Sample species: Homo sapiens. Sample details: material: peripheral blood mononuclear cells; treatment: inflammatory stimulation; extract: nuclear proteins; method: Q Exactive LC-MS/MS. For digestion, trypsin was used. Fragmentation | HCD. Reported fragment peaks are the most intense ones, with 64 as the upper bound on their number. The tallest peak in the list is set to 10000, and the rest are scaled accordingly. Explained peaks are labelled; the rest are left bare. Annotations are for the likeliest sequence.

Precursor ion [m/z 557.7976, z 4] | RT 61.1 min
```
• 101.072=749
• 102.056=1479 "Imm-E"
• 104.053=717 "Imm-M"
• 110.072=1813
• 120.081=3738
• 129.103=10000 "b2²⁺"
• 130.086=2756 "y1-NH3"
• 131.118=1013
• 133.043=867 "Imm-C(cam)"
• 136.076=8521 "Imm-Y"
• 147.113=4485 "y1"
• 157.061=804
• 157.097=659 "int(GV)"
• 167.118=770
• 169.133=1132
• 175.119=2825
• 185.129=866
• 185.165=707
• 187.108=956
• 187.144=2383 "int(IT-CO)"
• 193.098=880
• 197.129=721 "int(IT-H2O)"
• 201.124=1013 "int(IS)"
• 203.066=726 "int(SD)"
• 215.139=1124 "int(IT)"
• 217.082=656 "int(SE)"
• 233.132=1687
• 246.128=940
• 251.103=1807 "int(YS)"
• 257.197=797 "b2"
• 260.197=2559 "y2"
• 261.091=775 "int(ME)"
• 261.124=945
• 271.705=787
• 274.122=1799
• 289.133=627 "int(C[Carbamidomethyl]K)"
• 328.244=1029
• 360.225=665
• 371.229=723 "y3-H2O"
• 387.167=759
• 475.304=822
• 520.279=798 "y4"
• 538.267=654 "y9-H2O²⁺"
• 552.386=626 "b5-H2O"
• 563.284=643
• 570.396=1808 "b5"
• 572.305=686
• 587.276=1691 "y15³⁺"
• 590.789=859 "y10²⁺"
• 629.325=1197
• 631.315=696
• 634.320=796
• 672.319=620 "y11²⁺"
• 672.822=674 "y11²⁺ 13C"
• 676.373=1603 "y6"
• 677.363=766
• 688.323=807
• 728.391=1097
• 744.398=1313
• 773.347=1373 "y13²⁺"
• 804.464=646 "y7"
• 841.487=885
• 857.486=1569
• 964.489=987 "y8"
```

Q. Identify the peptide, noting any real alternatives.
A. KKVITISDYSEC[Carbamidomethyl]KGVMEIK
Estimated probability: 99%
Close rivals: -

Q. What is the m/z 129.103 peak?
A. Assignment for m/z 129.103: b2²⁺, i.e. the first 2 residues (KK), charge 2+.

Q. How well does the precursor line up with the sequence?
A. m/z calculated: 557.7971. Resulting error: +0.9 ppm.

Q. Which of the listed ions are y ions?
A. y1, y2, y4, y6, y7, y8, y10, y11, y13 and y15.

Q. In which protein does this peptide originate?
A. Myeloid cell nuclear differentiation antigen (MNDA, P41218), residues 263 to 281.